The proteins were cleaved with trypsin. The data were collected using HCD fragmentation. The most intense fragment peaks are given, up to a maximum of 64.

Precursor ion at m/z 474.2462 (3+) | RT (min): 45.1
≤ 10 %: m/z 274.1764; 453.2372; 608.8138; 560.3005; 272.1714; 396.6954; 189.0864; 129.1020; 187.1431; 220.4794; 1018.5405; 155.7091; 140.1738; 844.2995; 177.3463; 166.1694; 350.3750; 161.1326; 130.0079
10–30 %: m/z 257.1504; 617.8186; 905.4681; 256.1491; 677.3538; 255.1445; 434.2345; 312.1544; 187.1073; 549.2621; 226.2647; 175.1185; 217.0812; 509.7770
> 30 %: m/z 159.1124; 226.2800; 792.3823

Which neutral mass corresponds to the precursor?
1419.717 Da = 3 × (m/z − 1.00728).

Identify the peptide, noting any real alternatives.
SVDTLLDKDSATR (99%)

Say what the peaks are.
- 159.1124: a2
- 175.1185: y1
- 187.1073: b2
- 189.0864: DT-CO internal
- 217.0812: DT internal
- 396.6954: y7^2
- 434.2345: y4
- 453.2372: y8^2
- 509.7770: y9^2
- 549.2621: y5
- 560.3005: y10^2
- 608.8138: y11-H2O^2
- 617.8186: y11^2
- 677.3538: y6
- 792.3823: y7
- 905.4681: y8
- 1018.5405: y9